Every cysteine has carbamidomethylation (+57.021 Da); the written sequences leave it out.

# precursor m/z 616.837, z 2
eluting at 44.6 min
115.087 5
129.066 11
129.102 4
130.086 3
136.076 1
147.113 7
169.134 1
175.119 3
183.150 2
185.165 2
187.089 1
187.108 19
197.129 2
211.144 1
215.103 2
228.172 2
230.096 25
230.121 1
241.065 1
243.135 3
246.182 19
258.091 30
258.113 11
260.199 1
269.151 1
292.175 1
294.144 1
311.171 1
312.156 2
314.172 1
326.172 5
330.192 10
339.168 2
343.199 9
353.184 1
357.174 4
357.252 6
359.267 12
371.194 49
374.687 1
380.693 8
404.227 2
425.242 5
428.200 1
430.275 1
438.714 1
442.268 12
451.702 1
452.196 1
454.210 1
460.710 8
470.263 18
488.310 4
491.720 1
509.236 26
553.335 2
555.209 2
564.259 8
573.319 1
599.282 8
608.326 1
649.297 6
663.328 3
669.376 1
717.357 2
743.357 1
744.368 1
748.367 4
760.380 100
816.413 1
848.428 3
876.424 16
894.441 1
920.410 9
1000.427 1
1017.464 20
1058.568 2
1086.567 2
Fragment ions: b(7)+ = 876.424; y(1)+ = 147.113; y(3)+ = 357.252; b(5)+ = 649.297; y(1)-H2O+ = 129.102; b(6)+ = 748.367; a(7)+ = 848.428; y(1)-NH3+ = 130.086; y(9)-H2O+ = 1058.568; b(9)+ = 1086.567; p-NH3++ = 608.326; Imm-Y = 136.076; b(7)++ = 438.714; b(6)++ = 374.687; y(2)+ = 260.199
Putative IDs:
* REYAEVQPLK	0.90
Modified residues: none
Chemical formula: C55H89N15O17
Bond coverage: 5 of 9
Organism: Mycobacterium tuberculosis
Neutral mass: 1231.659 Da
Order taken from the database: R1-E5
Likely also present: DVPCPVCAGTR [z=2] - y(1)+ = 175.119; b(2)+ = 215.103; b(3)+ = 312.156; y(4)+ = 404.227; y(5)+ = 564.259; y(6)+ = 663.328; y(7)+ = 760.380; y(8)+ = 920.410; y(9)+ = 1017.464

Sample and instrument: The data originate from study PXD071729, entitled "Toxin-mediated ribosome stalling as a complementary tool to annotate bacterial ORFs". Sample origin: Mycobacterium tuberculosis H37Rv. The sample was digested using trypsin. The measurements were made on Orbitrap Eclipse.